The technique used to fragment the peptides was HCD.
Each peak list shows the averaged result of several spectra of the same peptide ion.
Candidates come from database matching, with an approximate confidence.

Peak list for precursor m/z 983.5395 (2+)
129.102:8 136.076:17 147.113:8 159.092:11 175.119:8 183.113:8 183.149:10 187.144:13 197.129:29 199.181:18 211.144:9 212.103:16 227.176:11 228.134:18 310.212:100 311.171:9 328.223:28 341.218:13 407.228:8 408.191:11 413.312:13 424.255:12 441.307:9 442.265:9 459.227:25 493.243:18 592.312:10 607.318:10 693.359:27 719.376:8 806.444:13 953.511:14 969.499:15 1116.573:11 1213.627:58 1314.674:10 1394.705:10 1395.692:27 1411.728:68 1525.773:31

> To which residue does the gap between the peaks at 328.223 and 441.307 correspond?
Spacing 113.084 -> leucine or isoleucine (L/I), residue mass 113.084.

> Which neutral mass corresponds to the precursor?
The neutral mass is 1965.064 Da, from (m/z − 1.00728) × 2.

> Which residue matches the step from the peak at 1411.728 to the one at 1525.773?
The peaks are 114.045 apart, matching asparagine (N) with residue mass 114.043.

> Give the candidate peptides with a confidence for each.
1. LTLINPTPYFITVTNMK [secure]

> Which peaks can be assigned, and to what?
129.102 y1-H2O | 136.076 immonium Y | 147.113 y1 | 187.144 a2 | 197.129 b2-H2O | 199.181 int LI-CO | 212.103 int NP | 227.176 int LI | 228.134 int IN | 310.212 b3-H2O | 328.223 b3 | 341.218 int LIN | 408.191 int PYF | 413.312 a4 | 441.307 b4 | 442.265 int TLIN | 459.227 int PTPY | 493.243 y4 | 592.312 y5 | 607.318 y10(2+) | 693.359 y6 | 719.376 int PTPYFI | 806.444 y7 | 953.511 y8 | 1116.573 y9 | 1213.627 y10 | 1314.674 y11 | 1394.705 y12-NH3 | 1411.728 y12 | 1525.773 y13

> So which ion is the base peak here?
m/z 310.212 corresponds to b3-H2O, i.e. the first 3 residues (LTL), charge 1+ after loss of water.

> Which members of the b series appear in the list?
b3 and b4.

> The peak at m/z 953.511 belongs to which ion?
m/z 953.511 is identified as y8, representing the last 8 residues (FITVTNMK), charge 1+.